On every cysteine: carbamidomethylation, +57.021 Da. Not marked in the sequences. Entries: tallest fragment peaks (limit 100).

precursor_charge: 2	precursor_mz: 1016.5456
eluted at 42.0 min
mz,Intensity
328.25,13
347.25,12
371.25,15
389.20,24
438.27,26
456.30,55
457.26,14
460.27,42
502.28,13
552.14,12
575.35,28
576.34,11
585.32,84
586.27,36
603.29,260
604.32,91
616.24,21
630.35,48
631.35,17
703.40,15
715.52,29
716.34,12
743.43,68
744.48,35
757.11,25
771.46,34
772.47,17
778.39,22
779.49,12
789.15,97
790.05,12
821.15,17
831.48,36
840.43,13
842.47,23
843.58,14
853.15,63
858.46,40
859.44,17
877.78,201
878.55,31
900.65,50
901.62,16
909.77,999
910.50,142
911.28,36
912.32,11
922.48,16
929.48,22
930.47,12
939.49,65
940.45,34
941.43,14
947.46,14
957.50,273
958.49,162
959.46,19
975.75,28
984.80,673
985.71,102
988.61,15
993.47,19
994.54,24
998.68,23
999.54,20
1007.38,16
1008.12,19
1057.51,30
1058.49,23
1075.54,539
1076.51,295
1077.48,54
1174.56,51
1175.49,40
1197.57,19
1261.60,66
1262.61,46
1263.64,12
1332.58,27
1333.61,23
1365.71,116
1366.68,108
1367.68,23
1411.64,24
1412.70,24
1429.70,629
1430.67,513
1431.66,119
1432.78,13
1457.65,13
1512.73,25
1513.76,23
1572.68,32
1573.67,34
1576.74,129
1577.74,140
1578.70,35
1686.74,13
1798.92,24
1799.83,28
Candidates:
1. VDLKFPASVPM(+15.99)GAQDLISK: firm, 99%
Elemental formula: C91H150N22O28S | Monoisotopic mass: 2031.0711 Da | Intensity explained: 67% | Cleavages seen: 12 of 18 | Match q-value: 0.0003 | Measured neutral mass: 2031.077 Da | Order not fixed by the main ion series: V1-D2, P10-M11, G12-A13, Q14-D15, S18-K19
What each peak is:
| m/z | ion |
|---|---|
| 438.27 | b4-18 |
| 456.30 | b4 |
| 457.26 | b4+i |
| 460.27 | y4 |
| 585.32 | b5-18 |
| 603.29 | b5 |
| 604.32 | b5+i |
| 703.40 | y6 |
| 715.52 | y14(2+) |
| 743.43 | a7 |
| 771.46 | b7 |
| 772.47 | b7+i |
| 789.15 | y15(2+) |
| 831.48 | y8 |
| 853.15 | y16(2+) |
| 858.46 | b8 |
| 859.44 | b8+i |
| 909.77 | y17(2+) |
| 929.48 | a9 |
| 939.49 | b9-18 |
| 957.50 | b9 |
| 958.49 | b9+i |
| 1057.51 | y10-18 |
| 1075.54 | y10 |
| 1076.51 | y10+i |
| 1174.56 | y11 |
| 1175.49 | y11+i |
| 1261.60 | y12 |
| 1262.61 | y12+i |
| 1332.58 | y13 |
| 1333.61 | y13+i |
| 1411.64 | y14-18 |
| 1412.70 | y14-17 |
| 1429.70 | y14 |
| 1430.67 | y14+i |
| 1572.68 | b15 |
| 1573.67 | b15+i |
| 1576.74 | y15 |
| 1577.74 | y15+i |
| 1798.92 | b17 |
| 1799.83 | b17+i |

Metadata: Sample details: run type: standard; material: synthetic tryptic peptide pool. Instrument used: Orbitrap Fusion ETD. Fragmentation used: CID. Fragment m/z values are accurate only to about 0.5. Source: synthetic peptides.